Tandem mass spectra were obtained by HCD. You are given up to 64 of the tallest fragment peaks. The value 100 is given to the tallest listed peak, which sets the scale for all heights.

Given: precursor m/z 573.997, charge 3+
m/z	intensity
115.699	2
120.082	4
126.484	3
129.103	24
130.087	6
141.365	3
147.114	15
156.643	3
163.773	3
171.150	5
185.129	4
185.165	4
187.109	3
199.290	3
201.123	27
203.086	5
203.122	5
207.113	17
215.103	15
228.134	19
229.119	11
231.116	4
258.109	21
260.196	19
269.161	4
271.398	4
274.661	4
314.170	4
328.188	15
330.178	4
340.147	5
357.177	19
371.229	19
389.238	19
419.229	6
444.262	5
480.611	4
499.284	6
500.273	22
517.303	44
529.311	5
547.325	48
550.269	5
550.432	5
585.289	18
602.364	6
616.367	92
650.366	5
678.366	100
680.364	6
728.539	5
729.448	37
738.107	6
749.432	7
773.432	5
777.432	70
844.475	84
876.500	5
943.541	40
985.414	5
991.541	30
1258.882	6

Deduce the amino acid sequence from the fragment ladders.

For precursor m/z 573.997 and charge 3+: neutral mass 1718.969 Da.

Here is the y series, read from the C-terminus and starting from water plus a proton (19.018):
y1 147.114: +128.096 = K
y2 260.196: +113.082 = L/I
y3 389.238: +129.042 = E
y4 517.303: +128.065 = Q
y5 616.367: +99.064 = V
y6 729.448: +113.081 = L/I
y7 844.475: +115.027 = D
y8 943.541: +99.066 = V
Beyond the last y ion, up to the whole peptide (MH+): 776.44 = a gap (residues unknown)

b series (read from the N-terminus; start 1.007, a proton):
b 547.325: +546.318 = a gap (residues unknown)
b 678.366: +131.041 = M
b 777.432: +99.066 = V
b 876.500: +99.068 = V
b 991.541: +115.041 = D

What the steps support is [gap 546.318]MVVDLVQELK; they leave the rest open. I and L are not distinguished.

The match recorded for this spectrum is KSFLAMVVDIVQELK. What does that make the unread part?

546.318 = KSFLA (calculated 546.317)
Total: 1718.964 Da calculated, 1718.969 Da from the precursor.

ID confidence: 99%
What each peak is: b_6 = 678.366; y_5 = 616.367; y_7 = 844.475; b_7 = 777.432; b_5 = 547.325; y_4 = 517.303; y_8 = 943.541; y_6 = 729.448; b_9 = 991.541; int. DI-CO = 201.123; y_1-H2O = 129.103; y_4-NH3 = 500.273; int. QE = 258.109; y_3-H2O = 371.229; y_2 = 260.196; int. VQ = 228.134; y_3 = 389.238; int. VQE = 357.177; y_1 = 147.114; int. VD = 215.103; int. VDI = 328.188; int. DI = 229.119; a_7 = 749.432; y_4-H2O = 499.284; int. SFLA = 419.229; y_1-NH3 = 130.087; int. MV-CO = 203.122; b_5-H2O = 529.311; int. AM = 203.086; b_8 = 876.500; a_6 = 650.366; int. VVD = 314.170; int. MV = 231.116; Imm-F = 120.082; int. LA = 185.129; int. VD-CO = 187.109